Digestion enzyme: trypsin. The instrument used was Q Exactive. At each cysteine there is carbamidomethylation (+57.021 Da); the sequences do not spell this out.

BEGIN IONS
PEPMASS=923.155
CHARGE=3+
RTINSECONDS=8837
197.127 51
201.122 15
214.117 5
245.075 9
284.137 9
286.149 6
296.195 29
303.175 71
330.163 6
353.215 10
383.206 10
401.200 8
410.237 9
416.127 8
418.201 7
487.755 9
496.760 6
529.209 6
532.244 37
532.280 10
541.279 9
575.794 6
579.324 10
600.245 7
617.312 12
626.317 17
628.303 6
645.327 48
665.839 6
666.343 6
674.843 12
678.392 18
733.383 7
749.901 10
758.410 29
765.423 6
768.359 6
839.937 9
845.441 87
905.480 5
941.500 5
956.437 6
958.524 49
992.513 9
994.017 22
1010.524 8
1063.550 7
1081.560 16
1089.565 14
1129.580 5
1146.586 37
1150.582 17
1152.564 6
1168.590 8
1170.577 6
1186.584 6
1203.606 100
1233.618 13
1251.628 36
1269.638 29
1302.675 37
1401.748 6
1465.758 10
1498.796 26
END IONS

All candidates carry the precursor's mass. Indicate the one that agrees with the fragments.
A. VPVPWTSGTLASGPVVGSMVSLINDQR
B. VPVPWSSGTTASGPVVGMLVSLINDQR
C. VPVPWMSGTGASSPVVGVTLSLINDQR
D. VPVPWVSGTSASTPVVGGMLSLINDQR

Answer: D

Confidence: 0.95
Fragment assignments:
b2: 197.13
int. LS: 201.12
int. VGG: 214.12
int. PW: 284.14
y2-NH3: 286.15
b3: 296.20
y2: 303.18
int. PVVG: 353.22
int. VPW: 383.21
int. PVVGG: 410.24
y3: 418.20
y4: 532.24
int. PVVGGM: 541.28
b5: 579.32
y5-NH3: 628.30
y5: 645.33
b6: 678.39
y14++: 749.90
y6: 758.41
b7: 765.42
y7: 845.44
b9-H2O: 905.48
y8-NH3: 941.50
y8: 958.52
b10-H2O: 992.51
b10: 1010.52
b11-H2O: 1063.55
b11: 1081.56
y9: 1089.57
y10: 1146.59
b12-H2O: 1150.58
b12: 1168.59
y11-NH3: 1186.58
y11: 1203.61
b13-H2O: 1251.63
b13: 1269.64
y12: 1302.68
y13: 1401.75
b15: 1465.76
y14: 1498.80